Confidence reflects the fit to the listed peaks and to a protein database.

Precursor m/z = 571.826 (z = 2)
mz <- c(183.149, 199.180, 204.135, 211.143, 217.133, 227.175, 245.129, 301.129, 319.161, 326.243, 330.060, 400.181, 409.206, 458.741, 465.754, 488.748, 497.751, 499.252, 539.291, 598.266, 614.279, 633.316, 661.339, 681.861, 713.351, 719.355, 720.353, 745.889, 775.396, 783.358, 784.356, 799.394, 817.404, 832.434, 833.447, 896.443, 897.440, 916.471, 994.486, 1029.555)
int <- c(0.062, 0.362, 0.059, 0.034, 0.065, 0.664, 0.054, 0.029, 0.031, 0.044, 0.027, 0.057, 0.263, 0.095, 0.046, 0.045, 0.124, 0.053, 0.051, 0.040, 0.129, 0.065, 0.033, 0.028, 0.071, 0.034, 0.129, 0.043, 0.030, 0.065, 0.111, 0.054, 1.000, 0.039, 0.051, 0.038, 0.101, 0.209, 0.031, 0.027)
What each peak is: y2 = 204.135, y3 = 319.161, y6 = 633.316, y7 = 720.353, y8 = 817.404, y8^2+ = 409.206, y9 = 916.471, y9^2+ = 458.741, y10 = 1029.555, b2 = 227.175, b3 = 326.243, y8-H2O = 799.394, a2 = 199.180, internal PSSQ = 400.181, internal PSSQV = 499.252, internal PSSQVD = 614.279
Sequences that fit:
1. ILVPSSQVDGK (prob. 0.99)
PTMs: none
Formula: C50H87N13O17
Calculated mass: 1141.6343 Da
Share of listed intensity explained: 72%
Backbone bonds with an ion: 7 of 10
Taxon: Homo sapiens
Stretches of unproven order: S6-V8, G10-K11

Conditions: Organism of origin: Homo sapiens. Recorded for this sample: material: cell lysate tryptic digest; method: 1D RP UHPLC-MS/MS, 360 min gradient. Acquired with HCD fragmentation.